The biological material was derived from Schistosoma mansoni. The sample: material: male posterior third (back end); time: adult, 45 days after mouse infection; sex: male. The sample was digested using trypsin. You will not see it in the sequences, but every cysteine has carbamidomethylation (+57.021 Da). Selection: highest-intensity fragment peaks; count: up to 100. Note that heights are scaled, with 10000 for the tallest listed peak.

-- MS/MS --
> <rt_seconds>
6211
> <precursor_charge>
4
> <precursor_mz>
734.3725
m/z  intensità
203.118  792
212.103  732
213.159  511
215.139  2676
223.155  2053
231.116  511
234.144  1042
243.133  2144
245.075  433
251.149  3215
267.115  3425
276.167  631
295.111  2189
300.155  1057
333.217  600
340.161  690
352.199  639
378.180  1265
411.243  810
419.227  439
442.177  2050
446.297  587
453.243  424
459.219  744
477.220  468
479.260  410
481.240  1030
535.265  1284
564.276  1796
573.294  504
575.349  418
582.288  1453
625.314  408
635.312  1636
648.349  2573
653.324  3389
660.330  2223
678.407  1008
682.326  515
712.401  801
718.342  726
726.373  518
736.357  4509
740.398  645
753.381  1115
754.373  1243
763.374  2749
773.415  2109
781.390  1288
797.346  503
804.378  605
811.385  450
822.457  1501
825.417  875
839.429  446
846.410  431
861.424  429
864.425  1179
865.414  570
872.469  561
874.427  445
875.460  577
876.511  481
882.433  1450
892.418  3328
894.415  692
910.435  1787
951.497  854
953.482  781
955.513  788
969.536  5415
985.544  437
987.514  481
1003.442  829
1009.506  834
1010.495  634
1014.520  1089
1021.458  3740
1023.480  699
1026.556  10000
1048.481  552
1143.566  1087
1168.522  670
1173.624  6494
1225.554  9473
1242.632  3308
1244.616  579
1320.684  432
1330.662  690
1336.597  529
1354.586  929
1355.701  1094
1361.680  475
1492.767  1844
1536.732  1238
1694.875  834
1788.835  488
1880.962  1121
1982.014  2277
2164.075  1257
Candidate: HLTETATQATSVTTHIVESSQHEIVSK (confidence 99%)
Formula: C124H204N36O46
Calculated mass: 2933.4730 Da
Mass error: -4.1 ppm
Share of listed intensity explained: 34%
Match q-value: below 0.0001
Observed mass: 2933.461 Da
Peak labels:
mz,ion
215.14,y4-NH3²⁺
223.16,a2
234.14,y2
251.15,b2
333.22,y3
340.16,internal TTH
352.20,b3
446.30,y4
453.24,a4
479.26,internal HIVE
481.24,b4
564.28,b5-H2O
582.29,b5
635.31,b6-H2O
653.32,b6
712.40,y6
726.37,a7
736.36,b7-H2O
754.37,b7
781.39,b15-H2O²⁺
822.46,y7-H2O
839.43,y15-NH3²⁺
864.43,b8-H2O
865.41,b8-NH3
882.43,b8
1014.52,y9
1143.57,y10
1242.63,y11
1355.70,y12
1492.77,y13
1694.88,y15
1880.96,y17
1982.01,y18
2164.08,y20-NH3